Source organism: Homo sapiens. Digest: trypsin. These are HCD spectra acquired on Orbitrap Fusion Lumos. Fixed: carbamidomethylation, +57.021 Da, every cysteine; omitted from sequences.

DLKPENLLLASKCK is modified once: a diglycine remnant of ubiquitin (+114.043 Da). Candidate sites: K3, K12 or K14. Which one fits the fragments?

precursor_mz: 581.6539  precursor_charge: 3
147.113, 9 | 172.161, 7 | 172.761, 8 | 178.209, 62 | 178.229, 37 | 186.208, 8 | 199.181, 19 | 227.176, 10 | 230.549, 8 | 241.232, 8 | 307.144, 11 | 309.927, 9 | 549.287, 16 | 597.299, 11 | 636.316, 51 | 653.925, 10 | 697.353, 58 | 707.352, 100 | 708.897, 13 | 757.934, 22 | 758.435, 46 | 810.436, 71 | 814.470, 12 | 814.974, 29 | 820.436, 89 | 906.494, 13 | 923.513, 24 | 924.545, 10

ion(s): y1 at 147.113 and y2 at 307.144 | fits: K12 | does not fit: K14. Ion(s) y5 at 707.352, b7 at 810.436 and y6 at 820.436: match for K12, no match for K3. So it is K12: DLKPENLLLASK(+114.04)CK.

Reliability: 0.99
Peak labels: 147.113 -> y1; 199.181 -> int LL-CO; 227.176 -> int LL; 307.144 -> y2; 549.287 -> y3; 636.316 -> y4; 697.353 -> b6; 707.352 -> y5; 757.934 -> y12^2+; 810.436 -> b7; 814.470 -> y13^2+; 820.436 -> y6; 906.494 -> b8-NH3; 923.513 -> b8